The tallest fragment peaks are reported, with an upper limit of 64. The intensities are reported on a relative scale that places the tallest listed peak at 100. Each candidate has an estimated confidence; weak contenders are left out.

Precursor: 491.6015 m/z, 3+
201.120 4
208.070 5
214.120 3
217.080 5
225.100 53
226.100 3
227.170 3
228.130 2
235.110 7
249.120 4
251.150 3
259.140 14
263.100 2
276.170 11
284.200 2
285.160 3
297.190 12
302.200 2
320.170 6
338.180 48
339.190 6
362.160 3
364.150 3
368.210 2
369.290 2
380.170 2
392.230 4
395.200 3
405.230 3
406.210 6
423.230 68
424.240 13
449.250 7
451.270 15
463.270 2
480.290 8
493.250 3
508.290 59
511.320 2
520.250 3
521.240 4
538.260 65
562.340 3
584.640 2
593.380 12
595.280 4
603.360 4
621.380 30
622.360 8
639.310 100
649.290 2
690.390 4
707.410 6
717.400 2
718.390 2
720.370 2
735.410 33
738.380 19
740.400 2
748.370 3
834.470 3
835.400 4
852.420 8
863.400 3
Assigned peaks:
ion	m/z
y2	276.17
y3	423.23
y4	538.26
y5	639.31
y6	738.38
y7	852.42
b2	225.10
b3	338.18
b4	451.27
b5	508.29
b6	621.38
b7	735.41
b7 2+	368.21
b8	834.47
y2-NH3	259.14
y3-H2O	405.23
y3-NH3	406.21
y4-H2O	520.25
y4-NH3	521.24
y6-H2O	720.37
y7-NH3	835.40
b3-H2O	320.17
b6-H2O	603.36
b7-H2O	717.40
b7-NH3	718.39
a5	480.29
a6	593.38
internal NV	214.12
internal TD	217.08
internal DF-CO	235.11
internal HL	251.15
internal DF	263.10
internal TDF	364.15
Putative peptide: SHLLGINVTDFTR
Assignment confidence: confident
Modified residues: none; Calculated mass: 1471.7783 Da; Precursor mass error: +2.9 ppm; Intensity explained: 83%; Cleavages seen: 10 of 12; From protein: Myosin-9 (Myh9, Q62812); Species: Rattus norvegicus; Peptide ends: one end was not made by the enzyme; Order not shown by the fragments: S1-H2, T12-R13

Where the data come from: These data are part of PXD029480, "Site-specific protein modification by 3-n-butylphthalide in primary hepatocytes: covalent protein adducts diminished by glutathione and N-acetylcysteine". The specimen is from Rattus norvegicus. Digested with trypsin. Data were collected on Q Exactive HF-X.